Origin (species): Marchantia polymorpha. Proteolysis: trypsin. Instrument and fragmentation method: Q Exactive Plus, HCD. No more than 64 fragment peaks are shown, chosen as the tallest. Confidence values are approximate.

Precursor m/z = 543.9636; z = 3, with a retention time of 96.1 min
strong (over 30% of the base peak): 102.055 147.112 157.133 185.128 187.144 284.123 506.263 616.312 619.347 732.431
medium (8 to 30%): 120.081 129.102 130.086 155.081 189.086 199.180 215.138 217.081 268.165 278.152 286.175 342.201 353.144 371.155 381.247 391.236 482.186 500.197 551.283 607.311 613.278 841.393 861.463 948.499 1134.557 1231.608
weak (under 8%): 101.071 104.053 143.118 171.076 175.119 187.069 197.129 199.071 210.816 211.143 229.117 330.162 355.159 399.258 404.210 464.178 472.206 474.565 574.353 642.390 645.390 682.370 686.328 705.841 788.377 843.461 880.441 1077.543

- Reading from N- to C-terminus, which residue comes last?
  Residue: lysine (K).

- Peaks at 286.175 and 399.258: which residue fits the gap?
  The observed gap, 113.083, agrees with the residue mass of leucine or isoleucine (L/I), 113.084.

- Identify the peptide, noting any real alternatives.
  AITLPGESELIDLMK - 0.99

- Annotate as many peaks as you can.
  102.055 imm E; 104.053 imm M; 129.102 y1-H2O; 130.086 y1-NH3; 147.112 y1; 155.081 internal PG; 157.133 a2; 185.128 b2; 187.069 internal GE; 187.144 internal IT-CO; 189.086 internal ES-CO; 197.129 internal IT-H2O; 199.071 internal ES-H2O; 211.143 internal LP; 215.138 internal IT; 217.081 internal ES; 229.117 internal ID; 268.165 b3-H2O; 278.152 y2; 284.123 internal PGE; 286.175 b3; 330.162 internal SEL; 342.201 internal LID; 371.155 internal PGES; 381.247 b4-H2O; 391.236 y3; 399.258 b4; 500.197 internal PGESE; 506.263 y4; 607.311 y11-H2O++; 613.278 internal PGESEL; 616.312 y11++; 619.347 y5; 682.370 b7; 732.431 y6; 843.461 y7-H2O; 861.463 y7; 880.441 b9-H2O; 948.499 y8; 1077.543 y9; 1134.557 y10; 1231.608 y11

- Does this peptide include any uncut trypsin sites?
  There are none.